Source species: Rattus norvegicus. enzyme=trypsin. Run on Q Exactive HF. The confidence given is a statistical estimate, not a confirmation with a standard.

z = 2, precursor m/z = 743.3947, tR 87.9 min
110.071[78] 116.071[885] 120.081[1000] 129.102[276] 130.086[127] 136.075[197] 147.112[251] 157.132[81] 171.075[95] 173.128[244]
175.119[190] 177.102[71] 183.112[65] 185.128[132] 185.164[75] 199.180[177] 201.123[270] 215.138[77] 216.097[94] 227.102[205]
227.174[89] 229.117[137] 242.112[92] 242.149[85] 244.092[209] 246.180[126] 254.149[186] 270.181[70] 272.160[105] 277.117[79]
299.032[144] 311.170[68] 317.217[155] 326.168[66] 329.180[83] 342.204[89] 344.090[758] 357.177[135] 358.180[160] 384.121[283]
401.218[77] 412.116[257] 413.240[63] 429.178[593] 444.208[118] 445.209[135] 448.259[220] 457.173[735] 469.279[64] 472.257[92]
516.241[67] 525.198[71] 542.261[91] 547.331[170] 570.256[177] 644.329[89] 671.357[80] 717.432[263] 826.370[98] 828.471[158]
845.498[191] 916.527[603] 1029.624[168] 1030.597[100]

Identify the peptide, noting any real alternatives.
  C[Nethylmaleimide]DIIAQGIVMAVK - confident

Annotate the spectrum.
129.102	y1-H2O
130.086	y1-NH3
147.112	y1
246.180	y2
270.181	internal GIV
317.217	y3
342.204	internal DII
344.090	b2
401.218	internal GIVM
413.240	internal DIIA
429.178	a3
448.259	y4
457.173	b3
542.261	a4
547.331	y5
570.256	b4
717.432	y7
826.370	b7
828.471	y8-NH3
845.498	y8
916.527	y9
1029.624	y10